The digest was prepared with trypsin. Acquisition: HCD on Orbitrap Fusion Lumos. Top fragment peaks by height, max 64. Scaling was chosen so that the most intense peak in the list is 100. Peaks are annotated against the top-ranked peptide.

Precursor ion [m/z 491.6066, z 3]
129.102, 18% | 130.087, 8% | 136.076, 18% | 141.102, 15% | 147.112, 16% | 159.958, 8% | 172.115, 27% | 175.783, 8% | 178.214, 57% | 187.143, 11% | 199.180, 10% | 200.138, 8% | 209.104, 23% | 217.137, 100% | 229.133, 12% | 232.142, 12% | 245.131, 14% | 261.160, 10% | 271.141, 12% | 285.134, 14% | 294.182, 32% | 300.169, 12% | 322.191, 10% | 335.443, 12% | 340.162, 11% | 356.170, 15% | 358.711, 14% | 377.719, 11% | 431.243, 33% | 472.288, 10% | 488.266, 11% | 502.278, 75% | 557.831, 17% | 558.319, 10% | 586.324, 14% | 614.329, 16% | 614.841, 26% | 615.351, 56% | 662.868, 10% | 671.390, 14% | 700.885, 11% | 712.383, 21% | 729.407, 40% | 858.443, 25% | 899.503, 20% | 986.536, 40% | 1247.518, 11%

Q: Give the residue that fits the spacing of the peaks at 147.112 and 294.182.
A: A gap of 147.070 fits phenylalanine (F), residue mass 147.068.

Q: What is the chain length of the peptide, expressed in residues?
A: The peptide has 12 residues.

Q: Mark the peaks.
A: 217.14 a2; 502.28 y4; 615.35 y5; 729.41 y6; 986.54 y9; 431.24 y3; 294.18 y2; 614.84 y10^2; 858.44 b7; 209.10 internal AH; 712.38 y6-NH3; 899.50 y8; 129.10 y1-H2O; 147.11 y1; 356.17 internal AHF; 245.13 b2; 671.39 y11^2; 285.13 internal HF; 662.87 y11-NH3^2; 130.09 y1-NH3

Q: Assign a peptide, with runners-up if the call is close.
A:
1. MLK(gg)SGLNIAHFK: 0.99

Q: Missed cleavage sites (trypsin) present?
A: None were missed.

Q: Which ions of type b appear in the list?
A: b2 and b7.